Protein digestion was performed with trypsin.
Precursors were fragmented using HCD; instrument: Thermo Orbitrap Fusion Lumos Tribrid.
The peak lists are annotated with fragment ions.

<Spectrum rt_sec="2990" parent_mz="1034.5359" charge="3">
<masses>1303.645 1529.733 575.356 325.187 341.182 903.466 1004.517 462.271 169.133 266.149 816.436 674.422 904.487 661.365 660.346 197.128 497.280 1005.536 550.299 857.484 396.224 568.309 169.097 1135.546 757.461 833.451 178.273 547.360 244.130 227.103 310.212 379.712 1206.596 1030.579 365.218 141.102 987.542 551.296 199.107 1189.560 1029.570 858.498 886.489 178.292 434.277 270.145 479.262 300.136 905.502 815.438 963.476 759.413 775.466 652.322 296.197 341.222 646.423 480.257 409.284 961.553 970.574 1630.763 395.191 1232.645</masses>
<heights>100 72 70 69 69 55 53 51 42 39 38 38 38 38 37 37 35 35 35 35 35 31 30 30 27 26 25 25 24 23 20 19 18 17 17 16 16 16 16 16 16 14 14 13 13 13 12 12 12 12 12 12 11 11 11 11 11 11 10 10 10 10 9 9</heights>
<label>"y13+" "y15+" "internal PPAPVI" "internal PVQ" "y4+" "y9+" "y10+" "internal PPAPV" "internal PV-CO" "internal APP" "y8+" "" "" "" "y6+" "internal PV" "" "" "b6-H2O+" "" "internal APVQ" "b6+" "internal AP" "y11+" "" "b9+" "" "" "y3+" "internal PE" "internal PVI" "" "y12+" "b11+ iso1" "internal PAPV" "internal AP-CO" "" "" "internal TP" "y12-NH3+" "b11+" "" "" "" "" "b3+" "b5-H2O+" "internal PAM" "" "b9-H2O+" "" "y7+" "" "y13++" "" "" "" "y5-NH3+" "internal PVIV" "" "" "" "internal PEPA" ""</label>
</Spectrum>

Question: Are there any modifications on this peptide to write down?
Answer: None.

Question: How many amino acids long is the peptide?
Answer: It contains 31 residues.

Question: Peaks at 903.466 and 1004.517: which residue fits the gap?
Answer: With a residue mass of 101.048, threonine (T) matches the gap of 101.051.

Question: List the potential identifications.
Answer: TAPVQAPPAPVIVTETPEPAMTSGVYRPPGA
Assignment confidence: near certain